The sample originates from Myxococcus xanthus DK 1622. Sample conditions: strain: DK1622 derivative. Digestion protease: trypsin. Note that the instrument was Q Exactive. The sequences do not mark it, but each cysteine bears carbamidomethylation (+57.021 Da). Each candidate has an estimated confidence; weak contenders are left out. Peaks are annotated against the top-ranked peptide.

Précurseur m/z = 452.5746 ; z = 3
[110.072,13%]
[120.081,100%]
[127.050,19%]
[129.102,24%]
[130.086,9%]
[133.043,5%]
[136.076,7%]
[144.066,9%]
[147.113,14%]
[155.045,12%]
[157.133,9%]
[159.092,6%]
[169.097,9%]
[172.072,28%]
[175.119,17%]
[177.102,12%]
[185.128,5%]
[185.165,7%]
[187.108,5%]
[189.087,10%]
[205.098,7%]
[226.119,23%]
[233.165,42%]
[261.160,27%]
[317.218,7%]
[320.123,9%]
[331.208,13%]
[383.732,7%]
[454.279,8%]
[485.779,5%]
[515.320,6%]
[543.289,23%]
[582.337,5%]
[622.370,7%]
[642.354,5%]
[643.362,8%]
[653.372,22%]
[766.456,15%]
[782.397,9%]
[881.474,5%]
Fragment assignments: y1 at 147.113 | y3 at 317.218 | y4 at 454.279 | y5 at 582.337 | y6 at 653.372 | y7 at 766.456 | y7++ at 383.732 | y9++ at 485.779 | y10++ at 543.289 | b2 at 172.072 | y1-H2O at 129.102 | y1-NH3 at 130.086 | b2-NH3 at 155.045 | internal LA-CO at 157.133 | internal GF-CO at 177.102 | internal LA at 185.128 | internal GF at 205.098 | internal FL-CO at 233.165 | internal FL at 261.160 | internal DGF at 320.123 | immonium H at 110.072 | immonium F at 120.081
Sequence: GNVDGFLAQHGLK
Match confidence: high
Modified residues: none | Elemental formula: C60H94N18O18 | Monoisotopic mass: 1354.6993 Da | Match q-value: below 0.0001 | Neutral mass: 1354.702 Da | Order not shown by the fragments: G1-N2, G5-F6, G11-L12